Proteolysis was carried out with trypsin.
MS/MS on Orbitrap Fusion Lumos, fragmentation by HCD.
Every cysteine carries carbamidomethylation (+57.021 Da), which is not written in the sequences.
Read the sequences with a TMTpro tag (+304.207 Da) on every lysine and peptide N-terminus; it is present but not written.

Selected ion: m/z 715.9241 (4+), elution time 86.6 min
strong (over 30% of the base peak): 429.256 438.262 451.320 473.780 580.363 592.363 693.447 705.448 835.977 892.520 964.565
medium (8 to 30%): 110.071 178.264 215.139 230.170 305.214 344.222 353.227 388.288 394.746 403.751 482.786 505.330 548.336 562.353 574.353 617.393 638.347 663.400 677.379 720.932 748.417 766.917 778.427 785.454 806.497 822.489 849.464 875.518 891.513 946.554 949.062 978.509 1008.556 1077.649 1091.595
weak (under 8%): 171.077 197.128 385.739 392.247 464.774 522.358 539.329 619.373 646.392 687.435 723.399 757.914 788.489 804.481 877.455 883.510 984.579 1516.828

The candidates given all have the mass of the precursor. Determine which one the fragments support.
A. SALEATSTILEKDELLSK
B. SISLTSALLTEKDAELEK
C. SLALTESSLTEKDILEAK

It is B, SISLTSALLTEKDAELEK. Series b and y, matched ions: 4 for A, 18 for B and 4 for C.

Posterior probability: 0.99
Fragment ions: 197.128 internal LT-H2O, 215.139 internal LT, 305.214 whole tag, 392.247 b1, 438.262 y5-H2O^2, 451.320 y1, 505.330 b2, 548.336 internal KD, 562.353 y2-H2O, 574.353 b3-H2O, 580.363 y2, 592.363 b3, 619.373 internal KDA, 663.400 internal TEK, 677.379 internal EKD, 687.435 b4-H2O, 693.447 y3, 705.448 b4, 720.932 y7^2, 748.417 internal EKDA, 778.427 internal TEKD, 785.454 y8^2, 788.489 b5-H2O, 804.481 y4-H2O, 806.497 b5, 822.489 y4, 835.977 y9^2, 875.518 b6-H2O, 883.510 y10-H2O^2, 892.520 y10^2, 946.554 b7-H2O, 949.062 y11^2, 964.565 b7, 984.579 b13^2, 1008.556 y6, 1077.649 b8